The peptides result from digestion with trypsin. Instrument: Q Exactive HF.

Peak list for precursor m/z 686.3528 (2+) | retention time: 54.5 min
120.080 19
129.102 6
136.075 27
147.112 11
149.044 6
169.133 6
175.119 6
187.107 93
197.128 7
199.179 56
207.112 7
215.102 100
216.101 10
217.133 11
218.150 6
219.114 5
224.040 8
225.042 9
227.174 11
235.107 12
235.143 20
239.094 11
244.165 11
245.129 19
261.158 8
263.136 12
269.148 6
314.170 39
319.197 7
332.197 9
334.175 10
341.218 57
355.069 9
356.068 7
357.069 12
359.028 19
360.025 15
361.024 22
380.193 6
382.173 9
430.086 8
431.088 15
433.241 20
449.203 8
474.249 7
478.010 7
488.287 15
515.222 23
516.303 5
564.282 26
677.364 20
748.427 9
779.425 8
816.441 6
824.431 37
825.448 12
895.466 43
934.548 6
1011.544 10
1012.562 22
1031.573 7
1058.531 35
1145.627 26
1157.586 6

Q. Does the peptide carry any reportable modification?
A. Nope.

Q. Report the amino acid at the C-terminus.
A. Lysine, K.

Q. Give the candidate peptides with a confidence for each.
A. DVVYAFLMNTAK
Confidence: 99%

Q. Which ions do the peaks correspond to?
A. 147.112 y1, 218.150 y2, 319.197 y3, 433.241 y4, 564.282 y5, 677.364 y6, 824.431 y7, 895.466 y8, 1058.531 y9, 1157.586 y10, 215.102 b2, 314.170 b3, 129.102 y1-H2O, 187.107 a2, 207.112 internal-YA-CO, 219.114 internal-AF, 235.107 internal-YA, 235.143 internal-VY-CO, 245.129 internal-LM, 261.158 internal-FL, 263.136 internal-VY, 332.197 internal-AFL, 334.175 internal-VYA, 382.173 internal-YAF, 120.080 F immonium, 136.075 Y immonium

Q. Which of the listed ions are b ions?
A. b2 and b3.

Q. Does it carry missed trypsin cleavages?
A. The peptide contains none.

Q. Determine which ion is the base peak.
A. m/z: 215.102 | Ion: b2 | Description: the first 2 residues (DV), charge 1+

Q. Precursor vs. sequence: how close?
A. The calculated value is m/z 686.3525, and the resulting error is +0.5 ppm.